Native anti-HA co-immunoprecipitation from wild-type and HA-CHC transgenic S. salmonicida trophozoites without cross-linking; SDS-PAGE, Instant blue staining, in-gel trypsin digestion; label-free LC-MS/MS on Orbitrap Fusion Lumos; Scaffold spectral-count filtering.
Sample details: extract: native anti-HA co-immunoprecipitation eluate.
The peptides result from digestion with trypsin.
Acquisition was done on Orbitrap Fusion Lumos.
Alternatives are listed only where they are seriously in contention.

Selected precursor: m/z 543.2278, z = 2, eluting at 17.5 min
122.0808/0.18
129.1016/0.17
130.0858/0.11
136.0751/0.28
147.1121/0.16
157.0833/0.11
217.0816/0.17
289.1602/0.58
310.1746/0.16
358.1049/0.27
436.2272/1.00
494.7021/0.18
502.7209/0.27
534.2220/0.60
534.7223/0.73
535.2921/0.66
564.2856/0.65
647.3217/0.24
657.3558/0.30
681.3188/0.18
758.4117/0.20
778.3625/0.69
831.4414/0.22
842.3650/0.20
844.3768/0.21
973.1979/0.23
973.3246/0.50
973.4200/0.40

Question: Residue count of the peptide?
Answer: 9 amino acid residues.

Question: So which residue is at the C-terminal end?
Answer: Arginine (R)

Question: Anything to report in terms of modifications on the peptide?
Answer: Yes. What should be reported: oxidation on M4.

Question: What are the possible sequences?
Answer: QDMM(+15.99)QFGGR
Est. probability: 85%
Lower-ranked matches: QDM(+15.99)MQFGGR, probability 10%
Same sequence; the site is what is uncertain.

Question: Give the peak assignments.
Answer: y3 = 289.1602, b3-NH3 = 358.1049, y4 = 436.2272, parent-H2O++ = 534.2220, parent-NH3++ = 534.7223, y5 = 564.2856, y6-CH4SO = 647.3217, y7-CH4SO = 778.3625, y7 = 842.3650

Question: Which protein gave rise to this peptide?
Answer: leucine--tRNA ligase (SS50377_10232, V6LYY1), residues 174 to 182.

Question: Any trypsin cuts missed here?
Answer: None were missed.

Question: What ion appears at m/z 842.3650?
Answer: m/z 842.3650 is assigned as y7, that is, the last 7 residues (MMQFGGR), charge 1+.

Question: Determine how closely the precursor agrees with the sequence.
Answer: The deviation from the calculated m/z of 543.2288 is -1.8 ppm.